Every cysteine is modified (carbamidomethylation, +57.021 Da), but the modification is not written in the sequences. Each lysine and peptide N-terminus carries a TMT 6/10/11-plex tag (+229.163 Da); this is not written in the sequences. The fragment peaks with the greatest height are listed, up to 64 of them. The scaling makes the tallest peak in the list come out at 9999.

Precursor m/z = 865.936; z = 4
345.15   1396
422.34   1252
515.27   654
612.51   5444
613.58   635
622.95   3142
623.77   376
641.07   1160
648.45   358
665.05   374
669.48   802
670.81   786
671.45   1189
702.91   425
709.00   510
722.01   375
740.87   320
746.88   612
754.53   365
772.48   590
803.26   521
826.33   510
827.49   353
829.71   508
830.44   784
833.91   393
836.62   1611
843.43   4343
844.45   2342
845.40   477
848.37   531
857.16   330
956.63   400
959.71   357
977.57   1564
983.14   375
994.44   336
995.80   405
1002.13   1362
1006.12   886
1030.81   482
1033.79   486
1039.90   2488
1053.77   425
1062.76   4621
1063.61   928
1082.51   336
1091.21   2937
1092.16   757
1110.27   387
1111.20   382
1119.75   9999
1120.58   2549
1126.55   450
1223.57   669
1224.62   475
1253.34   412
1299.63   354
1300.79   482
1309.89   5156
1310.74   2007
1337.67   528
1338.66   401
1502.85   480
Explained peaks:
y3	345.15
y5	515.27
y9	843.43
y9²⁺	422.34
y10	956.63
y12	1126.55
y13	1223.57
y13²⁺	612.51
y14²⁺	641.07
y15	1337.67
y15²⁺	669.48
y17²⁺	754.53
y21²⁺	959.71
b6	830.44
b8²⁺	622.95
b11²⁺	772.48
b12²⁺	836.62
b15²⁺	977.57
b16²⁺	1006.12
b17²⁺	1062.76
b18²⁺	1091.21
b19²⁺	1119.75
b22²⁺	1253.34
b23²⁺	1309.89
y9 M+1	844.45
y15 M+1	1338.66
Plausible peptides:
- GEP[Oxidation]GEDGKP[Oxidation]GEQGPQGLGGPP[Oxidation]GLP[Oxidation]GSAGLP[Oxidation]GR (confidence 35%)
Precursor neutral mass: 3459.715 Da

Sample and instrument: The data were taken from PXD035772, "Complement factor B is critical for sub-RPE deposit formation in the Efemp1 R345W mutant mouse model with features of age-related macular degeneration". The specimen is from Mus musculus. Proteolytic enzyme: trypsin. Run on Orbitrap Fusion Lumos, fragmented with CID. MS2 resolution: low (0.5 m/z tolerance).